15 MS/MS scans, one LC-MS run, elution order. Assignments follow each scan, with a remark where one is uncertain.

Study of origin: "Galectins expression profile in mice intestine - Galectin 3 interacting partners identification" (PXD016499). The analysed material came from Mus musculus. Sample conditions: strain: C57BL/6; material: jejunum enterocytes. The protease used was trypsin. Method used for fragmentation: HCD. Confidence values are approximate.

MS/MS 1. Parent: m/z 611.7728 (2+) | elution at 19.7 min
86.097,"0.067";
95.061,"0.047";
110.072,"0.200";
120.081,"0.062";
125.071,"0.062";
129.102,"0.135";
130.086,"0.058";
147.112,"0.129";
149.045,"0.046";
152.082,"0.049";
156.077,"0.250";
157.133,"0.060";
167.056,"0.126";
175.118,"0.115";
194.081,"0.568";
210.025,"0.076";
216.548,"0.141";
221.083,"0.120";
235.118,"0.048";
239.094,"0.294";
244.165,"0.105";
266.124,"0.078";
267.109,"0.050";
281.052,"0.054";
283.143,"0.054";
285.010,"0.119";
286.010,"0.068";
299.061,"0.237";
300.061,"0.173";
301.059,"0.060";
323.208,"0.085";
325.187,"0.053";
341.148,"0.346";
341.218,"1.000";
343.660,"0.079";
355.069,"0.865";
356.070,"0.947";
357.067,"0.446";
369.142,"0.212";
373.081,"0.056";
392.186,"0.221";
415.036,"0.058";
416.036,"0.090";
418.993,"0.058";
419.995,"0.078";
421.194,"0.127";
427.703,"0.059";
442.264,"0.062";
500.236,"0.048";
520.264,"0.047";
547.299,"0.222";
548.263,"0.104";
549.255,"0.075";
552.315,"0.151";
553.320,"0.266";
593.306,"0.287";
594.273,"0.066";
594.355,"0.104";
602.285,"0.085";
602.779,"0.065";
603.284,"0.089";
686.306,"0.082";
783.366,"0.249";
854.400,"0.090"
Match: not identified
Precursor neutral mass: 1221.531 Da

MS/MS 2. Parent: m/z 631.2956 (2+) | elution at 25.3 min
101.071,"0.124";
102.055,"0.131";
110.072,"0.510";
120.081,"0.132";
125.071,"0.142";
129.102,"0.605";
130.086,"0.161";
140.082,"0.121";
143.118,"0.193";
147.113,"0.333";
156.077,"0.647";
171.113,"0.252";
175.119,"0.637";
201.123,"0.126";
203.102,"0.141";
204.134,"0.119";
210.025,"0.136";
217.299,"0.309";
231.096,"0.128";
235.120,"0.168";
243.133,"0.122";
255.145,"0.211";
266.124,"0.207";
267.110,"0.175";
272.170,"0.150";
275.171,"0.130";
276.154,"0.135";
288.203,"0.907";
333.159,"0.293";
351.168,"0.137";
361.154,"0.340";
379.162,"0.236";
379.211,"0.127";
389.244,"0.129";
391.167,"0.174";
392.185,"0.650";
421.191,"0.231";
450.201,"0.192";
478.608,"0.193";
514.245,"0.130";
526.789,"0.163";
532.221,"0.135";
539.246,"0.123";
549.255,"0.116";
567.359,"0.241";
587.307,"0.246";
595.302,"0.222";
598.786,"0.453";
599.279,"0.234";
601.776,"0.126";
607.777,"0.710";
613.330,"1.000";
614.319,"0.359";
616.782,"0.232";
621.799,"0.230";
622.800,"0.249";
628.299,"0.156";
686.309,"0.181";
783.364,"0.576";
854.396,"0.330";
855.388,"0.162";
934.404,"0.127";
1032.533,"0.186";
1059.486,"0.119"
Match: unknown
Precursor neutral mass: 1260.577 Da

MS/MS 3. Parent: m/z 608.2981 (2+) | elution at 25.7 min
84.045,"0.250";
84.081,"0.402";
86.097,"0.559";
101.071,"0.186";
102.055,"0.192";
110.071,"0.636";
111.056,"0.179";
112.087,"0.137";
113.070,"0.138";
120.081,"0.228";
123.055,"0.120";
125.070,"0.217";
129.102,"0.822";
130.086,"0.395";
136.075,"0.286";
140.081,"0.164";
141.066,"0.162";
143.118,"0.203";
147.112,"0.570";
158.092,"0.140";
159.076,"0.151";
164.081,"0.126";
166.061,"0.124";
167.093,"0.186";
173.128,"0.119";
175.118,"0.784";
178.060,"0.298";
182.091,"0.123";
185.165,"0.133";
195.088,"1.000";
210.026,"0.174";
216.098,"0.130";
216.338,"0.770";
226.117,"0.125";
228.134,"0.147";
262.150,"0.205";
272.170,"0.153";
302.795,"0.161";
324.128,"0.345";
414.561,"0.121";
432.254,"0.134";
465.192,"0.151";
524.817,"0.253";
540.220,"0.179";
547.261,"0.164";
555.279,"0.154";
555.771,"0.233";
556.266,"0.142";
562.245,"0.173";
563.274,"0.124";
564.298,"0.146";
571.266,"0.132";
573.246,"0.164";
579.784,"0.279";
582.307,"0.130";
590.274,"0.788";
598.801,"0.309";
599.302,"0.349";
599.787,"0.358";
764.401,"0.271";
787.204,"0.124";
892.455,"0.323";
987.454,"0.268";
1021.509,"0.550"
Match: GHEQGFQGSLR, probability 85% or another sequence or form, probability 15%
Elemental formula: C51H78N18O17
Precursor neutral mass: 1214.582 Da
Fragment annotation:
mz,ion
175.118,y1 +R
432.254,y4 +GSL
764.401,y7 +GFQ
892.455,y8 +Q
1021.509,y9 +E
579.784,y10(2+) +H
195.088,b2 +GH
324.128,b3 +E
158.092,y1-NH3
571.266,y10-NH3(2+)
167.093,a2
599.787,parent-NH3(2+)
84.045,imm(E-H2O)
86.097,imm(L/I)
101.071,imm(Q)
102.055,imm(E)
110.071,imm(H)
112.087,imm(R-NH3)
120.081,imm(F)

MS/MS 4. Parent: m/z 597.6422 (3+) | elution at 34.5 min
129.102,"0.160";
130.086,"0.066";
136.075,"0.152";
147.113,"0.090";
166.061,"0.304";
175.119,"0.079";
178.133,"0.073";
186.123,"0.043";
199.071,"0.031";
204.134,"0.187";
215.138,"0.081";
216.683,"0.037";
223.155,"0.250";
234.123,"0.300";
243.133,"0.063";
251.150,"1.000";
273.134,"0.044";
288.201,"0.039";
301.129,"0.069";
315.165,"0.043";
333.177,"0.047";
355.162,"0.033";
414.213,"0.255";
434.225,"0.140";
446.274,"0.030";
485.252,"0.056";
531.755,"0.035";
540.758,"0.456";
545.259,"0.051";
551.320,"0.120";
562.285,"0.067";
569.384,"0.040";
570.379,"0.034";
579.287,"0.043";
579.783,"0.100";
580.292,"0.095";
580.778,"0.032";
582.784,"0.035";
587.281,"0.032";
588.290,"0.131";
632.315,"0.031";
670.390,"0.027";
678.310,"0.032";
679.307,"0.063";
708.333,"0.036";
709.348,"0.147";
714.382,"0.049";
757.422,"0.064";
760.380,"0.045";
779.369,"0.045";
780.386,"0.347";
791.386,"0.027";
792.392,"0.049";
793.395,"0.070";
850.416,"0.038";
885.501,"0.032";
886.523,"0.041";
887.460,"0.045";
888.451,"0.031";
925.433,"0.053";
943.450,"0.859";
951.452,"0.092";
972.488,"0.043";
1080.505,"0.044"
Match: not identified
Precursor neutral mass: 1789.905 Da

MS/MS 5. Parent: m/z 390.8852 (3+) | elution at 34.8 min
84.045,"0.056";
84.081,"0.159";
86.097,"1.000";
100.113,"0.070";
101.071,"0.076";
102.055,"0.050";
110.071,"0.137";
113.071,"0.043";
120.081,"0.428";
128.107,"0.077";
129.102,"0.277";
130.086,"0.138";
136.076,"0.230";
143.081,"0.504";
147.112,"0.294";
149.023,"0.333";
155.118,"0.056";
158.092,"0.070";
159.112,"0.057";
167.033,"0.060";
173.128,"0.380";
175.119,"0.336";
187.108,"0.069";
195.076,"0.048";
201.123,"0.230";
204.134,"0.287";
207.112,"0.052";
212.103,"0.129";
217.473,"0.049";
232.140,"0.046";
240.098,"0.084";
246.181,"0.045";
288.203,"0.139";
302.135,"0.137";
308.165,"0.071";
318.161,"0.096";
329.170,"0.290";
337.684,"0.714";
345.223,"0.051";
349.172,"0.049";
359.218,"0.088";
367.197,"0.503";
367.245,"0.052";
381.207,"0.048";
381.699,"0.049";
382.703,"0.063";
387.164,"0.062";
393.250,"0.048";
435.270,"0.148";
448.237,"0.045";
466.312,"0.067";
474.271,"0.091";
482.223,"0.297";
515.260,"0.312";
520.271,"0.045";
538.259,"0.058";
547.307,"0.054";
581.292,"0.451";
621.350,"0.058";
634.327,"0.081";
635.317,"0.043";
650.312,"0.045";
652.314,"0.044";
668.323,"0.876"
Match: RPIVAC[+57.0215]ELGR, probability 80% or another sequence or form, probability 20%
Precursor neutral mass: 1169.634 Da
Fragment annotation:
mz,ion
175.119,y1 +R
232.140,y2 +G
345.223,y3 +L
474.271,y4 +E
367.245,b3 +RPI
466.312,b4 +V
158.092,y1-NH3
84.045,imm(E-H2O)
86.097,imm(L/I)
102.055,imm(E)

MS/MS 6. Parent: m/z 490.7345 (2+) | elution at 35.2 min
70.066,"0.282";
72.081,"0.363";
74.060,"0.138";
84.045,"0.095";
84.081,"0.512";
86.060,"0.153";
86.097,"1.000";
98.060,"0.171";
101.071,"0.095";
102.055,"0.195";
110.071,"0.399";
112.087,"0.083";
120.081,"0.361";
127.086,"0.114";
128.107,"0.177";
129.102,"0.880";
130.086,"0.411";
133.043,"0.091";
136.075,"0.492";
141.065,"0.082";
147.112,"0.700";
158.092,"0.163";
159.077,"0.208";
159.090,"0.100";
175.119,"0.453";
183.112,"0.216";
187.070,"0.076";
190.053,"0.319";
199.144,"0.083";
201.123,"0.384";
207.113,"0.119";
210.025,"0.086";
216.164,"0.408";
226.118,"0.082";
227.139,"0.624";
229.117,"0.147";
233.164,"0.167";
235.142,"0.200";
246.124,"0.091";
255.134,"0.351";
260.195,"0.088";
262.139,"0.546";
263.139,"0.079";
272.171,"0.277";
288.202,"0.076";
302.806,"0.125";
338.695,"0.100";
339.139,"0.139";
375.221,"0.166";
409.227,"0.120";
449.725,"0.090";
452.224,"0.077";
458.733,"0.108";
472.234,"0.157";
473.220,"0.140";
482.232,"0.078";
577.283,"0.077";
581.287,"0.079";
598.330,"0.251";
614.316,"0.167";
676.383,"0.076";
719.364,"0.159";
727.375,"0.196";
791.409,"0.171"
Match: no peptide assigned
Precursor neutral mass: 979.454 Da

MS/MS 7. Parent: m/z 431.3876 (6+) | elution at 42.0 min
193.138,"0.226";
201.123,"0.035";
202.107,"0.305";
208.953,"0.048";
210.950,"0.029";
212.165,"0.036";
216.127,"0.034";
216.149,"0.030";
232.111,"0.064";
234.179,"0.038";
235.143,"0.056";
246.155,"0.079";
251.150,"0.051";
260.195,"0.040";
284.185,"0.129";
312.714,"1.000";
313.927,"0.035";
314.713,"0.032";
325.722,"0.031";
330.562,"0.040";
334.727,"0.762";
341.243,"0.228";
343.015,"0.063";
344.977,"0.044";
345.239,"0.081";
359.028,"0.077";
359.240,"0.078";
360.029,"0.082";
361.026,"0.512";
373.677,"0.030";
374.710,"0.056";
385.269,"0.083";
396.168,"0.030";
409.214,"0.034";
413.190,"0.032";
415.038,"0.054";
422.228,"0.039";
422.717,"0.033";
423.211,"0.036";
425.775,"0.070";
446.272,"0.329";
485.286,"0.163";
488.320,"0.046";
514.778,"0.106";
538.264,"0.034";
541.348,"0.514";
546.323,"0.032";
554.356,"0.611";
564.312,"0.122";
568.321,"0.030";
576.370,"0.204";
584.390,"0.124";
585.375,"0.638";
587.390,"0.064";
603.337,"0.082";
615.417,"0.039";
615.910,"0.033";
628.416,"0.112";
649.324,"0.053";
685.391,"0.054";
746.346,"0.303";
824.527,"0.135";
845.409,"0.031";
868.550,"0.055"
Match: TSNRPLMVIHHLDEC[+57.0215]PHSQALK, probability 60% or another sequence or form, probability 40%
Precursor neutral mass: 2582.282 Da
Fragment annotation:
mz,ion
260.195,y2 +LK
546.323,y5 +SQA
649.324,y11(2+)
538.264,b5-H2O

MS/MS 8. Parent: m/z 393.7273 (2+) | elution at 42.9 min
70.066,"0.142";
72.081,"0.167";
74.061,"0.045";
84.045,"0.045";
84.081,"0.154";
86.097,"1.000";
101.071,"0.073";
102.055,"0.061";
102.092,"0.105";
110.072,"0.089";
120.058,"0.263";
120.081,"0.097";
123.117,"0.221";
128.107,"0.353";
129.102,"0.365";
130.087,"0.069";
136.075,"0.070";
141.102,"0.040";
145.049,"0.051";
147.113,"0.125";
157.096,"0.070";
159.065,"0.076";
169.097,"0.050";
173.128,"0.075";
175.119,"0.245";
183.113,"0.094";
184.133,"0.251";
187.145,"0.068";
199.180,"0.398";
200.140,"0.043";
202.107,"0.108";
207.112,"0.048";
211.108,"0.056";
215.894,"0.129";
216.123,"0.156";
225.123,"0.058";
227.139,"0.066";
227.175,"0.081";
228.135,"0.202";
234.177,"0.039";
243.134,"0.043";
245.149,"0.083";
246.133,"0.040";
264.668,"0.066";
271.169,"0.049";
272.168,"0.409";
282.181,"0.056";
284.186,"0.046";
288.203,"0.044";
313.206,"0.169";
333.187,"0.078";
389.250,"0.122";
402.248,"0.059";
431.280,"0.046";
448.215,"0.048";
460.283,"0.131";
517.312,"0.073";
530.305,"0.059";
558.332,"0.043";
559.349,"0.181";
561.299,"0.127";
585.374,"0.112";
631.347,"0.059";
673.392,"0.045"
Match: KLPDGTR, probability 30% or another sequence or form, probability 70%
Precursor neutral mass: 785.440 Da
Fragment annotation:
mz,ion
175.119,y1 +R
333.187,y3 +GT
448.215,y4 +D
70.066,imm(P)
74.061,imm(T)
84.081,imm(K-NH3)
86.097,imm(L/I)

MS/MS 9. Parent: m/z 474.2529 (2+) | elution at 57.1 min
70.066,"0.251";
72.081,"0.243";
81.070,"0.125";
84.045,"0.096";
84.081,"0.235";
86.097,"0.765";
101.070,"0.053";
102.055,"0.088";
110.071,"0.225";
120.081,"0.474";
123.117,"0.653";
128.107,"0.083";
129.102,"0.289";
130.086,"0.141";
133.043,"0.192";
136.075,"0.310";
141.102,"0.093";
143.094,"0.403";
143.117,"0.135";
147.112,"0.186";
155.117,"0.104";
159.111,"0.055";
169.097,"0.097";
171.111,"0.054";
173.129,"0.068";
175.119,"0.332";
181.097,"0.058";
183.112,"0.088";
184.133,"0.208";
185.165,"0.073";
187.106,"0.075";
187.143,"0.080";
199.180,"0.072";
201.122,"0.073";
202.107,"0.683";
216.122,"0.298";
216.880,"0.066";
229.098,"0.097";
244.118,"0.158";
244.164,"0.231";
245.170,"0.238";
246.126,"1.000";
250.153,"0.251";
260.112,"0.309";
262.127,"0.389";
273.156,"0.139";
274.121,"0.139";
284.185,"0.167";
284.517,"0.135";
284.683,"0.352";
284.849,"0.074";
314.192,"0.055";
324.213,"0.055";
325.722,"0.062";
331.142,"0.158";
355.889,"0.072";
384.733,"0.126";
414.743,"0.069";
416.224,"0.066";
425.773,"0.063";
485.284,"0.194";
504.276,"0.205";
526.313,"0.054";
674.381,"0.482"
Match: unknown
Precursor neutral mass: 946.491 Da

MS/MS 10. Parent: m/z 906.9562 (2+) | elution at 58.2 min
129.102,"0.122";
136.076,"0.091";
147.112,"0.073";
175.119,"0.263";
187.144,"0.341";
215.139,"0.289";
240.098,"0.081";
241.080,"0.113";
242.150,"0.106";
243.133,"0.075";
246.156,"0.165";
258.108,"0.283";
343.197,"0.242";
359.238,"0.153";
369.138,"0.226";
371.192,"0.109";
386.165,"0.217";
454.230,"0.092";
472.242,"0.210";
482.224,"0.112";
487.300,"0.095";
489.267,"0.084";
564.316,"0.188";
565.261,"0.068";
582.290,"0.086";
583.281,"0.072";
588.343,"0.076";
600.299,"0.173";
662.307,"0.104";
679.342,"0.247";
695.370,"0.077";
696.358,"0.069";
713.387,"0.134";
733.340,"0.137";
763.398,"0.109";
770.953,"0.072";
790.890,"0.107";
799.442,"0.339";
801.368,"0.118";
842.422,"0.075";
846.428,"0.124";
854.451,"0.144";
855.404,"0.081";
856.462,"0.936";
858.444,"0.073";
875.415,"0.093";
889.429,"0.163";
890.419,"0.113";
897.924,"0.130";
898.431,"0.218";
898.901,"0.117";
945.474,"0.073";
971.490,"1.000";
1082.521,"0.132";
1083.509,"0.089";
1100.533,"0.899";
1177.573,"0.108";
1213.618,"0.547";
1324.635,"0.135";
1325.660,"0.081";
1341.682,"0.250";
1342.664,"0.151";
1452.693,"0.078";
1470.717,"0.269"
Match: no reliable match
Precursor neutral mass: 1811.898 Da

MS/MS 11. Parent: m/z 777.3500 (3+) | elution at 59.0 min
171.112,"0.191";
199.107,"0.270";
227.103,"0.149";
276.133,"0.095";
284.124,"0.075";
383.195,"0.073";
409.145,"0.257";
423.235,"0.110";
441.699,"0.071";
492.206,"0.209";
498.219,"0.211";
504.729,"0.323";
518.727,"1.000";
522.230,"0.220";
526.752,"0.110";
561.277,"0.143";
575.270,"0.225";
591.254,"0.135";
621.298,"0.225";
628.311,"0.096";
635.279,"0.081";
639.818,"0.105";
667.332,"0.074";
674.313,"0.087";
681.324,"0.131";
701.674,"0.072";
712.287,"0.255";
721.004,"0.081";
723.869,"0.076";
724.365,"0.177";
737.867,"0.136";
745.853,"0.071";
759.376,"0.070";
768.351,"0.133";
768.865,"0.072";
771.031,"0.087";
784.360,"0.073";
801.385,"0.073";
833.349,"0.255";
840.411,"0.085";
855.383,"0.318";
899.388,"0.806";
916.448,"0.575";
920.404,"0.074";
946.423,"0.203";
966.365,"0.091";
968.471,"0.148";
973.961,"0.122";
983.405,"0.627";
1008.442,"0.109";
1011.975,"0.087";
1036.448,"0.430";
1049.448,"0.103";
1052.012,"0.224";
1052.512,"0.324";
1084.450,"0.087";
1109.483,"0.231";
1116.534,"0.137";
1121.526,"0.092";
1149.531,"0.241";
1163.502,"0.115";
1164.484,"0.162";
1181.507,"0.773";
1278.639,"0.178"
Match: unidentified
Precursor neutral mass: 2329.028 Da

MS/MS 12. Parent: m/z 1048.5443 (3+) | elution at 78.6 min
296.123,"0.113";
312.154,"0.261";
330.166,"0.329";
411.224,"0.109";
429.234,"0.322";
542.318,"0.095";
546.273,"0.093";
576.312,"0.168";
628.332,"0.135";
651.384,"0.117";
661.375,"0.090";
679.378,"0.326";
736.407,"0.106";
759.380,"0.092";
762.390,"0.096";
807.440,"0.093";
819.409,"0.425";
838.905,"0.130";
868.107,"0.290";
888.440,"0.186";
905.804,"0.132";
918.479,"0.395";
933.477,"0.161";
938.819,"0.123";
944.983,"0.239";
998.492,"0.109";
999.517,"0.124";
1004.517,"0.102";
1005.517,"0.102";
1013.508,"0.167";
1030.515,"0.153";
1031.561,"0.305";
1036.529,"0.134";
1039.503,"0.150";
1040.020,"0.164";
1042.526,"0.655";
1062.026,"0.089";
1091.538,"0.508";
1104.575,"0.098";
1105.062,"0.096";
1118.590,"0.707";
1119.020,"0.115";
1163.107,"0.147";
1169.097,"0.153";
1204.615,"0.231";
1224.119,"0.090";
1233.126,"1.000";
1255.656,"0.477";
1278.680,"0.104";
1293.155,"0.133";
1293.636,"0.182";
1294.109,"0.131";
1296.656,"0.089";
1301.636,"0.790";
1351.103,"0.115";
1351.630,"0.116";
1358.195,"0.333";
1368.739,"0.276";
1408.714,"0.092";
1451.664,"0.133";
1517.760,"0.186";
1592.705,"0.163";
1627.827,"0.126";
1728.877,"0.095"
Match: ESIVLHGATLQEHTC[+57.0215]VLHSIVGWGSTVGR, probability 99%
Elemental formula: C137H219N41O42S
Precursor neutral mass: 3142.611 Da
Fragment annotation:
mz,ion
576.312,y6
762.390,y7 +W
819.409,y8 +G
918.479,y9 +V
1031.561,y10 +I
1118.590,y11 +S
1255.656,y12 +H
628.332,y12(2+)
1368.739,y13 +L
1627.827,y15 +C[+57.0215]V
1728.877,y16 +T
933.477,y17(2+) +H
1062.026,y19(2+) +QE
1169.097,y21(2+) +TL
1204.615,y22(2+) +A
1233.126,y23(2+) +G
1301.636,y24(2+) +H
1358.195,y25(2+) +L
938.819,y26(3+) +V
330.166,b3 +ESI
429.234,b4 +V
542.318,b5 +L
679.378,b6 +H
736.407,b7 +G
807.440,b8 +A
1278.680,b12
838.905,b15(2+) +HTC[+57.0215]
888.440,b16(2+) +V
944.983,b17(2+) +L
1013.508,b18(2+) +H
1163.107,b21(2+) +SIV
1224.119,y23-H2O(2+)
312.154,b3-H2O
411.224,b4-H2O
661.375,b6-H2O
1004.517,b18-H2O(2+)
1104.575,b20-H2O(2+)
1105.062,b20-NH3(2+)
651.384,a6
1042.526,parent-H2O(3+)

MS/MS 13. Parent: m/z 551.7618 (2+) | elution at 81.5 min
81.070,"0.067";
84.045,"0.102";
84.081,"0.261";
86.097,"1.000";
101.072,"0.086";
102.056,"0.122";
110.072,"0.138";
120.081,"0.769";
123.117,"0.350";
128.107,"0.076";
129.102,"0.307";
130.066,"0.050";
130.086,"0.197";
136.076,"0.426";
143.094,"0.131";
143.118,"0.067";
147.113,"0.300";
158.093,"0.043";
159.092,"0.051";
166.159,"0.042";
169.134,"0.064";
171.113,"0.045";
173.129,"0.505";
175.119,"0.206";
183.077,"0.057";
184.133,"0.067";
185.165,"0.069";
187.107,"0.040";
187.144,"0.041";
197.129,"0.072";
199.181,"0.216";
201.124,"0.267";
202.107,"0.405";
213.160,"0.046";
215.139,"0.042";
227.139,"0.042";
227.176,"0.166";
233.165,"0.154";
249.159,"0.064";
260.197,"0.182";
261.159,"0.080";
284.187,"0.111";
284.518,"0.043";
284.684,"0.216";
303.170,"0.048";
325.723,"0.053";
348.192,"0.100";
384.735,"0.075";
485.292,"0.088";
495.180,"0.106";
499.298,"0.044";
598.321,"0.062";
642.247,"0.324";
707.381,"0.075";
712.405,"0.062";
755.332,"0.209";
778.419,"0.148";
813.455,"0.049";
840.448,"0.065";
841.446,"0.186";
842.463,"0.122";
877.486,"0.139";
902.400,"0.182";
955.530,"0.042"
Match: SLFLFC[+57.0215]C[+57.0215]R, probability 80% or another sequence or form, probability 20%
Precursor neutral mass: 1101.509 Da
Fragment annotation:
mz,ion
175.119,y1 +R
495.180,y3 +C[+57.0215]C[+57.0215]
642.247,y4 +F
755.332,y5 +L
902.400,y6 +F
201.124,b2 +SL
348.192,b3 +F
158.093,y1-NH3
173.129,a2
86.097,imm(L/I)
120.081,imm(F)

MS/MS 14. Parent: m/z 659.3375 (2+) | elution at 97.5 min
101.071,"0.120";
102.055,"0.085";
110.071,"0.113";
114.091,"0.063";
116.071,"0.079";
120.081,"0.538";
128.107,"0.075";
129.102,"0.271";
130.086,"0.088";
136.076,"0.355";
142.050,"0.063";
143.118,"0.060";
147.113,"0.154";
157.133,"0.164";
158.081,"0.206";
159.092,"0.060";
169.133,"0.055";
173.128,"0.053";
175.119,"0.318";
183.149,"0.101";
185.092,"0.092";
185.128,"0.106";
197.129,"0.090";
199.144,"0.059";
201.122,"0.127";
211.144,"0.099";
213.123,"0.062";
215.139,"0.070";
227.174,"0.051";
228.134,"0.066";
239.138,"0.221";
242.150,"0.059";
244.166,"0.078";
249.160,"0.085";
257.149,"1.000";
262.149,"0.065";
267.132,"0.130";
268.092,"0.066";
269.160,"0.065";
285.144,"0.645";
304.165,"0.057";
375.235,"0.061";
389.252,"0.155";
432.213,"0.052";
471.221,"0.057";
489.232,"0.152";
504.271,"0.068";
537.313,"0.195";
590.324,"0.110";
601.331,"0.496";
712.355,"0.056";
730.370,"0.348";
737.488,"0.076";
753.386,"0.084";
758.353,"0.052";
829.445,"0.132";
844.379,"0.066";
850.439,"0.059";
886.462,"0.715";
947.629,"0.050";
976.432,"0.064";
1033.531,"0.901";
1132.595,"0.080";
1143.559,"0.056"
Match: unidentified
Precursor neutral mass: 1316.660 Da

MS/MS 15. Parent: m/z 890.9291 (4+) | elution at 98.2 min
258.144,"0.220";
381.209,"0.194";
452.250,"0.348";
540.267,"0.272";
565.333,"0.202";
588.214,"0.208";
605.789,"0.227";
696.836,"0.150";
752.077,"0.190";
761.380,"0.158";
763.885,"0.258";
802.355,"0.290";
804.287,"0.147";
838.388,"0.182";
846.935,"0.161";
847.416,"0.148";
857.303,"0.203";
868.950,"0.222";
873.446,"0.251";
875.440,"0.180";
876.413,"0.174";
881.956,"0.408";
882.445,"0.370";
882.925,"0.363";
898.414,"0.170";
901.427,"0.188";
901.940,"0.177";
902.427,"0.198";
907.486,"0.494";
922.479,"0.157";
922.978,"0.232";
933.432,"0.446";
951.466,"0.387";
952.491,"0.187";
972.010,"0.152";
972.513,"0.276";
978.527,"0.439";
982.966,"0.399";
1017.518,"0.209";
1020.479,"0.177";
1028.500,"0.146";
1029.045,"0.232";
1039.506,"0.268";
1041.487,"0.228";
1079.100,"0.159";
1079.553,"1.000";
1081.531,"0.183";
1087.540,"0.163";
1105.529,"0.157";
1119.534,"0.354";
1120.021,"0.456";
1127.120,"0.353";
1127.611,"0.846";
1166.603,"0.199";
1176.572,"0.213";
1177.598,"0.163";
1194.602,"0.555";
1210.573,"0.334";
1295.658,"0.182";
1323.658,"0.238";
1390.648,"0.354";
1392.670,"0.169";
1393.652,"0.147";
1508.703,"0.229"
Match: DVMQNHLLQMLC[+57.0215]LVAM[+15.9949]EKPATTGSDDVRDEK, probability 90%
Elemental formula: C147H246N42O52S4
Precursor neutral mass: 3559.687 Da
Fragment annotation:
mz,ion
761.380,y6
876.413,y7 +D
1390.648,y13
933.432,y17(2+)
982.966,y18(2+) +V
1039.506,y19(2+) +L
1119.534,y20(2+) +C[+57.0215]
838.388,b7
951.466,b8 +L
540.267,b9(2+) +Q
1210.573,b10 +M
605.789,b10(2+)
1323.658,b11 +L
258.144,y2-H2O
901.427,y17-CH4SO(2+)
1295.658,a11